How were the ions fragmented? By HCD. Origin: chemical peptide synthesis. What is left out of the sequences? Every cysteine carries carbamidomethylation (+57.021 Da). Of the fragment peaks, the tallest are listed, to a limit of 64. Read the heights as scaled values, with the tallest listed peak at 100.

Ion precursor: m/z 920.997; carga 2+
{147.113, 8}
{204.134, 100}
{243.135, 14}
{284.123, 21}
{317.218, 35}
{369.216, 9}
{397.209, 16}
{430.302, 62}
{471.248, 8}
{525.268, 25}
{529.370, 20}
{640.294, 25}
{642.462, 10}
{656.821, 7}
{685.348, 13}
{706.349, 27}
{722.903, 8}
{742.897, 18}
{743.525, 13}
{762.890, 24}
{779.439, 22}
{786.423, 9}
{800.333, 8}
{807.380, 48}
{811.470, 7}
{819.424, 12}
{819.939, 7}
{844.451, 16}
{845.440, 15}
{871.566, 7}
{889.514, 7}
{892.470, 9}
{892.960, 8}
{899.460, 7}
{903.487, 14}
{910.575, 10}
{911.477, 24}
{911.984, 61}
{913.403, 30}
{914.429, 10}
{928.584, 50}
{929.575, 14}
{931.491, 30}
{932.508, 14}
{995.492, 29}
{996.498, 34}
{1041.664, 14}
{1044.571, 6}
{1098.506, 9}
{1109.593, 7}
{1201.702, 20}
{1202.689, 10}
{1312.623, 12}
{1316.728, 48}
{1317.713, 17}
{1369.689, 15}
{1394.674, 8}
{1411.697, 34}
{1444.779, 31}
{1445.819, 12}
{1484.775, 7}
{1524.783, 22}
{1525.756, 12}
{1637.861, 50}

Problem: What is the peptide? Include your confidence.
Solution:
1. GPELQDCLGQTLVLIGK | 0.99

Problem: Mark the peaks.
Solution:
  147.113 y1
  204.134 y2
  317.218 y3
  430.302 y4
  529.370 y5
  642.462 y6
  871.566 y8
  928.584 y9
  1041.664 y10
  1201.702 y11
  1316.728 y12
  1444.779 y13
  722.903 y13^2
  779.439 y14^2
  892.470 y16^2
  284.123 b3
  397.209 b4
  525.268 b5
  640.294 b6
  800.333 b7
  913.403 b8
  1098.506 b10
  1312.623 b12
  1411.697 b13
  1524.783 b14
  1637.861 b15
  910.575 y9-H2O
  1394.674 b13-NH3
  369.216 a4
  911.984 p-H2O^2
  243.135 internal EL

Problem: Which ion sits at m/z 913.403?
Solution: m/z 913.403 is labelled b8, which refers to the first 8 residues (GPELQDCL), charge 1+.

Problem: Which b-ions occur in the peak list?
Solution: b3, b4, b5, b6, b7, b8, b10, b12, b13, b14 and b15.